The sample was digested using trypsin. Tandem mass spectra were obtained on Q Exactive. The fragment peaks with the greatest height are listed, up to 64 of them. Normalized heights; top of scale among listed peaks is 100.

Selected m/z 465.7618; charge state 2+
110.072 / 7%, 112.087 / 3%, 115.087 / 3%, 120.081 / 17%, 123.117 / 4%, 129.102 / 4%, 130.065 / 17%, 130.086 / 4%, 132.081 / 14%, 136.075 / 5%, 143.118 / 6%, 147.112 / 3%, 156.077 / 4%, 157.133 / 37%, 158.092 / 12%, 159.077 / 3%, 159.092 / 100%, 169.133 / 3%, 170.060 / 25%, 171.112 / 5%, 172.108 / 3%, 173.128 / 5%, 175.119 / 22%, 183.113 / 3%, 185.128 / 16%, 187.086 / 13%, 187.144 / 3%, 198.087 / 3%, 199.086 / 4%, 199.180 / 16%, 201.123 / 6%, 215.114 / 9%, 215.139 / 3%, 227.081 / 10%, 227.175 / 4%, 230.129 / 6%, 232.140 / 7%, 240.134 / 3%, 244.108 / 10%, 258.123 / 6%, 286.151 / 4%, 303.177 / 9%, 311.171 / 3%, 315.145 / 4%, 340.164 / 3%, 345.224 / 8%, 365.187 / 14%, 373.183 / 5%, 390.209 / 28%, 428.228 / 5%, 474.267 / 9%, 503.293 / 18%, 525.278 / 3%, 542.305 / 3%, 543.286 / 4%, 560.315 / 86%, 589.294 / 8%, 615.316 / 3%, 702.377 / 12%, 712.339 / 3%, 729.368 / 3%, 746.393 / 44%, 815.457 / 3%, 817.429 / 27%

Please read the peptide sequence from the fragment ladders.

A neutral mass of 929.509 Da follows from the precursor at m/z 465.7618 with charge 2+.

y ions: C-terminus first, starting mass water plus a proton (19.018):
y1 175.119: +156.101 = R
y2 232.140: +57.021 = G
y3 303.177: +71.037 = A
y4 390.209: +87.032 = S
y5 503.293: +113.084 = L/I
y6 560.315: +57.022 = G
y7 746.393: +186.078 = W
y8 817.429: +71.036 = A
Mass difference, last y ion to MH+: 113.09 = L/I

b ladder as read from the N-terminus, with a proton (1.007) as the base:
b2 185.128: +184.121 = a gap that could be A + L/I
b4 428.228: +243.100 = a gap that could be D + Q, or E + N, or G + W

For the matched peptide, IAWGLSAGR, the calculated mass is 929.508 Da. Note that the steps do not separate L from I.

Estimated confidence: very high, 99%
Peak labels:
* 112.09 = imm(R-NH3)
* 143.12 = internal GL-CO
* 157.13 = a2+
* 158.09 = y1-NH3+
* 159.08 = internal SA
* 159.09 = imm(W)
* 171.11 = internal GL
* 173.13 = internal LS-CO
* 175.12 = y1+
* 183.11 = internal LS-H2O
* 185.13 = b2+
* 201.12 = internal LS
* 215.11 = y2-NH3+
* 230.13 = internal AW-CO
* 232.14 = y2+
* 244.11 = internal WG
* 258.12 = internal AW
* 286.15 = y3-NH3+
* 303.18 = y3+
* 315.15 = internal AWG
* 365.19 = y7-NH3++
* 373.18 = y4-NH3+
* 390.21 = y4+
* 428.23 = b4+
* 503.29 = y5+
* 542.31 = y6-H2O+
* 543.29 = y6-NH3+
* 560.32 = y6+
* 729.37 = y7-NH3+
* 746.39 = y7+
* 817.43 = y8+